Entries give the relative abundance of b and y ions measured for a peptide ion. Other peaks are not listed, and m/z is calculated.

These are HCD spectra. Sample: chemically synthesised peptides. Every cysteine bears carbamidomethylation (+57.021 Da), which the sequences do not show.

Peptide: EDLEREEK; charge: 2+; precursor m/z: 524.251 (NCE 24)
m/z 147.113, intensità 36 y1
m/z 245.077, intensità 14 b2
m/z 276.155, intensità 47 y2
m/z 402.217, intensità 100 y6++
m/z 459.730, intensità 17 y7++
m/z 561.299, intensità 14 y4
m/z 690.342, intensità 11 y5
m/z 772.347, intensità 52 b6
m/z 803.426, intensità 17 y6
m/z 901.390, intensità 32 b7

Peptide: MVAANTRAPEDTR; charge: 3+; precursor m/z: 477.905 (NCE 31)
m/z 175.119, intensità 2 y1
m/z 231.116, intensità 10 b2
m/z 276.167, intensità 48 y2
m/z 302.153, intensità 2 b3
m/z 309.148, intensità 1 y5++
m/z 373.190, intensità 1 b4
m/z 391.194, intensità 1 y3
m/z 422.717, intensità 1 y7++
m/z 473.241, intensità 1 y8++
m/z 520.236, intensità 1 y4
m/z 521.261, intensità 1 b10++
m/z 530.263, intensità 4 y9++
m/z 565.781, intensità 11 y10++
m/z 601.300, intensità 100 y11++
m/z 617.289, intensità 2 y5
m/z 650.834, intensità 29 y12++
m/z 688.326, intensità 2 y6

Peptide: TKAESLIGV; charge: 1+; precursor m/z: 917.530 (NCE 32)
m/z 230.150, intensità 28 b2
m/z 288.192, intensità 9 y3
m/z 301.187, intensità 18 b3
m/z 430.230, intensità 26 b4
m/z 517.262, intensità 27 b5
m/z 630.346, intensità 100 b6
m/z 743.430, intensità 98 b7
m/z 800.451, intensità 14 b8

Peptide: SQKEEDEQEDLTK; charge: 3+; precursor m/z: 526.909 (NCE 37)
m/z 147.113, intensità 55 y1
m/z 216.098, intensità 47 b2
m/z 248.160, intensità 100 y2
m/z 301.643, intensità 1 b5++
m/z 344.193, intensità 6 b3
m/z 359.156, intensità 7 b6++
m/z 361.245, intensità 48 y3
m/z 367.190, intensità 1 y6++
m/z 423.677, intensità 4 b7++
m/z 473.235, intensità 22 b4
m/z 476.271, intensità 54 y4
m/z 552.228, intensità 8 b9++
m/z 602.278, intensità 19 b5
m/z 605.314, intensità 78 y5
m/z 666.284, intensità 1 b11++
m/z 682.315, intensità 12 y11++
m/z 717.305, intensità 38 b6
m/z 733.373, intensità 29 y6
m/z 846.348, intensità 10 b7
m/z 862.415, intensità 8 y7
m/z 974.406, intensità 1 b8
m/z 977.442, intensità 6 y8
m/z 1106.485, intensità 5 y9
m/z 1218.476, intensità 5 b10
m/z 1235.527, intensità 6 y10

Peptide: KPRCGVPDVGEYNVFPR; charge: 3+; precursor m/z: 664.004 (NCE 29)
m/z 175.119, intensità 21 y1
m/z 226.155, intensità 3 b2
m/z 272.172, intensità 33 y2
m/z 349.692, intensità 35 b6++
m/z 398.211, intensità 16 y6++
m/z 398.218, intensità 16 b7++
m/z 419.240, intensità 39 y3
m/z 455.732, intensità 74 b8++
m/z 505.266, intensità 33 b9++
m/z 518.309, intensità 25 y4
m/z 533.777, intensità 17 b10++
m/z 540.777, intensità 6 y9++
m/z 542.287, intensità 5 b4
m/z 598.291, intensità 44 y10++
m/z 598.298, intensità 44 b11++
m/z 632.352, intensità 68 y5
m/z 646.817, intensità 48 y11++
m/z 679.830, intensità 17 b12++
m/z 698.377, intensità 79 b6
m/z 736.851, intensità 15 b13++
m/z 786.385, intensità 13 b14++
m/z 795.415, intensità 67 y6
m/z 795.429, intensità 67 b7
m/z 859.920, intensità 8 b15++
m/z 910.456, intensità 38 b8
m/z 924.457, intensità 23 y7
m/z 931.454, intensità 26 y16++
m/z 981.479, intensità 100 y8
m/z 1009.525, intensità 14 b9
m/z 1066.546, intensità 9 b10
m/z 1080.547, intensità 30 y9
m/z 1195.574, intensità 29 y10
m/z 1195.589, intensità 29 b11
m/z 1292.627, intensità 18 y11

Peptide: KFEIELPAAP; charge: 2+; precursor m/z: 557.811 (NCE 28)
m/z 116.071, intensità 100 y1
m/z 187.108, intensità 24 y2
m/z 355.198, intensità 8 y4
m/z 380.716, intensità 3 b6++
m/z 429.242, intensità 14 b7++
m/z 464.761, intensità 3 b8++
m/z 500.279, intensità 3 b9++
m/z 518.297, intensità 2 b4
m/z 647.340, intensità 5 b5
m/z 760.424, intensità 37 b6
m/z 928.514, intensità 41 b8
m/z 999.551, intensità 59 b9

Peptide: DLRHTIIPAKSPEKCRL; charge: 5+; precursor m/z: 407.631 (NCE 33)
m/z 132.102, intensità 100 y1
m/z 229.118, intensità 6 b2
m/z 261.643, intensità 16 b4++
m/z 288.203, intensità 17 y2
m/z 288.668, intensità 7 y4++
m/z 297.157, intensità 5 y7+++
m/z 312.167, intensità 50 b5++
m/z 353.189, intensità 4 y5++
m/z 368.709, intensità 55 b6++
m/z 385.219, intensità 17 b3
m/z 395.885, intensità 18 y10+++
m/z 401.716, intensità 94 y6++
m/z 425.251, intensità 37 b7++
m/z 445.232, intensità 58 y7++
m/z 448.234, intensità 65 y3
m/z 473.777, intensità 5 b8++
m/z 509.279, intensità 18 y8++
m/z 509.296, intensità 18 b9++
m/z 522.278, intensità 41 b4
m/z 544.798, intensità 15 y9++
m/z 573.343, intensità 5 b10++
m/z 576.329, intensità 36 y4
m/z 593.324, intensità 28 y10++
m/z 623.326, intensità 22 b5
m/z 649.866, intensità 9 y11++
m/z 705.371, intensità 21 y5
m/z 736.410, intensità 30 b6
m/z 802.424, intensità 24 y6
m/z 849.494, intensità 14 b7
m/z 889.456, intensità 15 y7